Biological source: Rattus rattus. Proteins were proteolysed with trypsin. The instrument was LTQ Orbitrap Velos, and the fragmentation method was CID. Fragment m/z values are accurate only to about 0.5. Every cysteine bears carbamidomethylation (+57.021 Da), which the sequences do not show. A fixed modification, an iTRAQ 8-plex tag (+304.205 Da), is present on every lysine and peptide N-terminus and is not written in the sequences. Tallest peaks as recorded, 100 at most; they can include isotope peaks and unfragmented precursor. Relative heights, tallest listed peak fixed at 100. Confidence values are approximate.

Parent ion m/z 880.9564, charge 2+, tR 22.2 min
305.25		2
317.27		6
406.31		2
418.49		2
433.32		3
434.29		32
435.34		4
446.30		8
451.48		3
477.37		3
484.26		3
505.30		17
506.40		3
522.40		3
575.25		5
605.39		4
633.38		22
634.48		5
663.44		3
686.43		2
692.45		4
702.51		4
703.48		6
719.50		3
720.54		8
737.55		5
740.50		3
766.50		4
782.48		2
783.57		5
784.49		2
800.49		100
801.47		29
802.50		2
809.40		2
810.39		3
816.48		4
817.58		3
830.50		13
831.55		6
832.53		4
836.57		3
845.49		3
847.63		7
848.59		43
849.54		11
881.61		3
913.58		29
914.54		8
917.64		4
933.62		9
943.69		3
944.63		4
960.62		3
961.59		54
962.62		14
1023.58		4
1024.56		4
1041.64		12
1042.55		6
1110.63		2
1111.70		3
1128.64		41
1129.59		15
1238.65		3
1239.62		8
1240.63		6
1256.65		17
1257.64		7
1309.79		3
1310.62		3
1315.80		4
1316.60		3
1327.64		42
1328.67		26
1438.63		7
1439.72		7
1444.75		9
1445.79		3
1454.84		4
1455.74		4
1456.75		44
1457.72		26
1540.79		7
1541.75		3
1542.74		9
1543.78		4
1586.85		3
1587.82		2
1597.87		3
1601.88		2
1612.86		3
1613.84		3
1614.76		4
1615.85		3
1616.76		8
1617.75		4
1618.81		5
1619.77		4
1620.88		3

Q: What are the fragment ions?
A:
317.27,y3
446.30,y4
575.25,y5
800.49,y7
913.58,y8
1128.64,y10
1256.65,y11
1327.64,y12
434.29,b1
505.30,b2
633.38,b3
720.54,b4
848.59,b5
961.59,b6
1315.80,b9
1444.75,b10
1586.85,b12
686.43,y6-NH3
782.48,y7-H2O
1023.58,y9-H2O
1024.56,y9-NH3
1110.63,y10-H2O
1238.65,y11-H2O
1239.62,y11-NH3
1309.79,y12-H2O
702.51,b4-H2O
830.50,b5-H2O
944.63,b6-NH3
406.31,a1
477.37,a2
605.39,a3
692.45,a4
933.62,a6
1041.64,y9 or b7-NH3
435.34,b1 13C
506.40,b2 13C
634.48,b3 13C
801.47,y7 13C
849.54,b5 13C
914.54,y8 13C
962.62,b6 13C
1129.59,y10 13C
1240.63,y11-NH3 13C
1257.64,y11 13C
1316.60,b9 13C
1328.67,y12 13C
1445.79,b10 13C
1587.82,b12 13C

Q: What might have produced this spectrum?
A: EAQSQLPQEEAAR
Probability: 0.99

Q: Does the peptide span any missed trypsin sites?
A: No missed cleavages.

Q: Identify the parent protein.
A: FA complementation group G (Fancg, A0A0G2JWL4, Rattus norvegicus), residues 578 to 590.

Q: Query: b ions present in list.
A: b1, b2, b3, b4, b5, b6, b9, b10 and b12.